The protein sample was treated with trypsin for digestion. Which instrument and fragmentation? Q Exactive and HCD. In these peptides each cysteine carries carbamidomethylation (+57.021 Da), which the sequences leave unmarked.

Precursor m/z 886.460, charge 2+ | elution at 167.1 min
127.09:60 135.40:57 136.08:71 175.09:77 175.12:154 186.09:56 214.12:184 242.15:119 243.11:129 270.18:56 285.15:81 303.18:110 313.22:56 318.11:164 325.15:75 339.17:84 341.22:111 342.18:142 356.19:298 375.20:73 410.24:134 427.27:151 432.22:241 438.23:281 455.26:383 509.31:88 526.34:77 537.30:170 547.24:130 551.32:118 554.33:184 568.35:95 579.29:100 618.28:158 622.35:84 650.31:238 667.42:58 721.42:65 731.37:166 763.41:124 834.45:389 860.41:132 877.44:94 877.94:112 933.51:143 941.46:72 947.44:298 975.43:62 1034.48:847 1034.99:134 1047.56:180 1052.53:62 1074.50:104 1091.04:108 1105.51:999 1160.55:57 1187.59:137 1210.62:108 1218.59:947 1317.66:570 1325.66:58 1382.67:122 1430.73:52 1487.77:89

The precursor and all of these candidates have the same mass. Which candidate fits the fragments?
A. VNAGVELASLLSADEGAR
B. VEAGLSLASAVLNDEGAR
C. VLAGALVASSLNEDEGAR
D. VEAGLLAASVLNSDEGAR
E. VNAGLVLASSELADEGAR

Option E.

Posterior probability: 0.98
Assigned peaks: y1 at 175.12, internal NA at 186.09, b2 at 214.12, internal AGL at 242.15, internal NAG at 243.11, internal GLV at 270.18, b3 at 285.15, y3 at 303.18, b4-NH3 at 325.15, internal AGLV at 341.22, b4 at 342.18, internal NAGL at 356.19, a5 at 427.27, y4 at 432.22, b5-NH3 at 438.23, b5 at 455.26, a6 at 526.34, b6-NH3 at 537.30, y5 at 547.24, b6 at 554.33, y6 at 618.28, b7 at 667.42, b8-NH3 at 721.42, y7 at 731.37, y8 at 860.41, p-NH3^2 at 877.94, y9 at 947.44, y10 at 1034.48, y11 at 1105.51, y12 at 1218.59, y13 at 1317.66, y15 at 1487.77